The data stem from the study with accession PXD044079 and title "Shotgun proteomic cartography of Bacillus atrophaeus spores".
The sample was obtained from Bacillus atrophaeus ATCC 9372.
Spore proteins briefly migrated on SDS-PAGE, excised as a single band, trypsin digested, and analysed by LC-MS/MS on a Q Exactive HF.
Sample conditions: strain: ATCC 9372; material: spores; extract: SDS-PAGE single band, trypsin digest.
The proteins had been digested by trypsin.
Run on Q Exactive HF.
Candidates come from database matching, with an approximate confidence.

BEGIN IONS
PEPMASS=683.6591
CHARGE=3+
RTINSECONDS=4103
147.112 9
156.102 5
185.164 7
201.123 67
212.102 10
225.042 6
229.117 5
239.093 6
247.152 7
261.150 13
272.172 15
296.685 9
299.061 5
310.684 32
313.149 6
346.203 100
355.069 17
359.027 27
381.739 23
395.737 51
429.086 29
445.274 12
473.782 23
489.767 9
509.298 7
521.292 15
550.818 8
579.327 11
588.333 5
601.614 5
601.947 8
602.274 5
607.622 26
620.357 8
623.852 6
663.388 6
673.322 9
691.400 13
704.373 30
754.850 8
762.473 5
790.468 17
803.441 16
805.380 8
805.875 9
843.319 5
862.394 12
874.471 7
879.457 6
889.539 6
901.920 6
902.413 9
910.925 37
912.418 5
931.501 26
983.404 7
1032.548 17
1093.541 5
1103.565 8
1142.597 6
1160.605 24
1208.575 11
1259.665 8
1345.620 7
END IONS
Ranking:
  DIPNTYHDDVSEKLSGMK: firm
PTMs: none
Elemental formula: C87H137N23O32S
Monoisotopic mass: 2047.9521 Da
Matched intensity: 28%
Cleavages seen: 11 of 17
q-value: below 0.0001
Protein's organism: Bacillus atrophaeus
Neutral mass: 2047.955 Da
Residues whose order the peaks leave open: D1-I2, S11-E12, K13-M17
Fragment annotation:
m/z 147.112: y(1)
m/z 201.123: a(2)
m/z 229.117: b(2)
m/z 313.149: int PNT
m/z 489.767: y(9)(2+)
m/z 607.622: y(16)(3+)
m/z 663.388: y(6)
m/z 673.322: y(12)(2+)
m/z 754.850: y(13)(2+)
m/z 805.380: y(14)(2+)
m/z 805.875: b(14)-NH3(2+)
m/z 862.394: y(15)(2+)
m/z 879.457: y(8)
m/z 901.920: y(16)-H2O(2+)
m/z 902.413: y(16)-NH3(2+)
m/z 910.925: y(16)(2+)
m/z 1093.541: y(10)
m/z 1208.575: y(11)
m/z 1345.620: y(12)
Apparently also in the isolation window: GRGLHVAVVGATGAVGQQMLK, 3+, precursor 683.72. Ions: b(5) 521.292, b(6) 620.357, b(7) 691.400, y(6) 704.373, b(8) 790.468, y(7) 803.441, y(9) 931.501, y(10) 1032.548, y(12) 1160.605, y(13) 1259.665